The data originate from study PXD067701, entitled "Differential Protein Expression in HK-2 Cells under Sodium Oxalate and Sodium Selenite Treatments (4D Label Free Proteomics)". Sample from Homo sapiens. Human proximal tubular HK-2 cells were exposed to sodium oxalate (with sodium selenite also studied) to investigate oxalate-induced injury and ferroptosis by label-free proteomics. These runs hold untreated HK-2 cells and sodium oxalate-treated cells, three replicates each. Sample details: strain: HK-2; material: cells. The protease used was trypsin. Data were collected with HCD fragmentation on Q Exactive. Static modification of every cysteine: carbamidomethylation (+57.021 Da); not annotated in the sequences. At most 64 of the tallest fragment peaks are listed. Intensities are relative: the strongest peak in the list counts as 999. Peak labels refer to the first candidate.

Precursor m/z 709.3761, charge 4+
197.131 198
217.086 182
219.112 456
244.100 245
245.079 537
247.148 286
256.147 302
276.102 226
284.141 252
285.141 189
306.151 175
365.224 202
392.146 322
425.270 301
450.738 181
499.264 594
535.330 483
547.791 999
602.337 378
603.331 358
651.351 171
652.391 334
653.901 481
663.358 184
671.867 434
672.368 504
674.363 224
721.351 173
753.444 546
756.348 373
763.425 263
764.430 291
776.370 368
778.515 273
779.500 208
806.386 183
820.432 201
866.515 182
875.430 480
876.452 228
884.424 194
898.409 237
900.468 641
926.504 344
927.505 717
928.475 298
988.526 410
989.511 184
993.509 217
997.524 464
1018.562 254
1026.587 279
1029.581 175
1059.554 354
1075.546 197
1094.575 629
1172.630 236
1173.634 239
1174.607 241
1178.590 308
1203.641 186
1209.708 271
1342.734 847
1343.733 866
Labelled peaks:
y5	603.33
y6	674.36
y8	900.47
y8 2+	450.74
y9	997.52
y9 2+	499.26
y10	1094.58
y10 2+	547.79
b2	197.13
b5	535.33
b7	763.43
b11	1178.59
y13-H2O	1343.73
y13-H2O 2+	672.37
PAPV internal	365.22
Interpretation: VPPLQPMGPTCPTPAPVPPPEAPSPFR
Reliability: high
Modified residues: only the fixed ones | Elemental formula: C130H200N32O35S2 | Calculated monoisotopic mass: 2833.4295 Da | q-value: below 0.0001 | From protein: Proline-, glutamic acid- and leucine-rich protein 1 (PELP1, Q8IZL8) | Protein's organism: Homo sapiens | Residues whose order the peaks leave open: V1-P2, P3-Q5, P6-M7, G8-C11, P12-V17, P20-E21, P23-R27